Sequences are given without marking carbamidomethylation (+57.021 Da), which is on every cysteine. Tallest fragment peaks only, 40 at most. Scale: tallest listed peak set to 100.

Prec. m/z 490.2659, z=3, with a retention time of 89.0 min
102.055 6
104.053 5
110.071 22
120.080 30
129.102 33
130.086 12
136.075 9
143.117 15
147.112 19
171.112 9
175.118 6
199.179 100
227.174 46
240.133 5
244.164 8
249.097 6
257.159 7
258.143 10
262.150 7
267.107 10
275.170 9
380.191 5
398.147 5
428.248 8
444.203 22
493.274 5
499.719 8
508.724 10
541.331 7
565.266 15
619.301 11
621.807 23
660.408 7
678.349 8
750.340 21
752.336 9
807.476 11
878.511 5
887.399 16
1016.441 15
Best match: ILLIEHMESQQK (secure, 99%)
PTMs: none; Calculated monoisotopic mass: 1467.7755 Da; Precursor mass error: +0.2 ppm; Explained intensity: 77%; Backbone bonds with an ion: 9 of 11; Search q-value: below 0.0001; From protein: Mixed lineage kinase domain like pseudokinase (MLKL, A0A671U353); Location: 147-158; Protein's organism: Sparus aurata; Residues the ladder does not order: E8-Q10
Marked peaks:
102.055	immonium E
104.053	immonium M
110.071	immonium H
129.102	y(1)-H2O
130.086	y(1)-NH3
147.112	y(1)
199.179	a(2)
227.174	b(2)
249.097	internal-EH-H2O
257.159	y(2)-H2O
258.143	y(2)-NH3
267.107	internal-EH
275.170	y(2)
380.191	internal-IEH
398.147	internal-EHM
444.203	y(7) 2+
493.274	internal-LIEH
499.719	y(8)-H2O 2+
508.724	y(8) 2+
565.266	y(9) 2+
619.301	y(5)
621.807	y(10) 2+
678.349	y(11) 2+
750.340	y(6)
887.399	y(7)
1016.441	y(8)

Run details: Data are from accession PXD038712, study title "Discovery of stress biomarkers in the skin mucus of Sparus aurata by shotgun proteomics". The sample is from Sparus aurata. Recorded for this sample: material: skin mucus; treatment: hypoxia. Enzymatic digestion was performed using trypsin. The mass spectrometer used for acquisition was Q Exactive.